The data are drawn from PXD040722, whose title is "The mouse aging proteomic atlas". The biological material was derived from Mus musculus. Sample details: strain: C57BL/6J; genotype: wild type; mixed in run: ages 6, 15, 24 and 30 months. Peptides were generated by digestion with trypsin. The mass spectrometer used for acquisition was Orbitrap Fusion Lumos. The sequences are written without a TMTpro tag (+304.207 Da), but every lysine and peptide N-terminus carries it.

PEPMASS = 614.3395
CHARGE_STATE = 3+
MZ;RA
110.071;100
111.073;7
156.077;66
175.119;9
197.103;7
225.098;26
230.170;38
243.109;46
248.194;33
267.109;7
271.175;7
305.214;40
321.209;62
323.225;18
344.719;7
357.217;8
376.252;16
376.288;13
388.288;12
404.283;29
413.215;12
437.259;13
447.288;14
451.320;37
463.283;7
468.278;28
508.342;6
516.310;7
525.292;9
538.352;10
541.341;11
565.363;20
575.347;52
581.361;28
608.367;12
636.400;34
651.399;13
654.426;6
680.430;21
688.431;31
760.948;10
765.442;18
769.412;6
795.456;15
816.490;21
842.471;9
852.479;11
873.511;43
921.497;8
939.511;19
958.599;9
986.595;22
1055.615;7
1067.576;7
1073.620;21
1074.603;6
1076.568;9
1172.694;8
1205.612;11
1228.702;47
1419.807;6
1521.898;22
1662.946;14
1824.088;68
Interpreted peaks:
110.071: immonium H
111.073: immonium H isotope
305.214: whole tag
451.320: y1
468.278: b1
565.363: y2
581.361: b2
636.400: y3
680.430: b3
765.442: y4
795.456: b4
852.479: b5
921.497: b6-H2O
939.511: b6
1076.568: b7
1205.612: b8
Possible peptides: {"YIVN[+0.9840]GSHEANK": "99%"}
PTMs: deamidation on N4
Calculated monoisotopic mass: 1839.9976 Da
Mass error: -0.5 ppm
Backbone bonds with an ion: 10 of 10
Observed mass: 1839.997 Da
Order taken from the database: none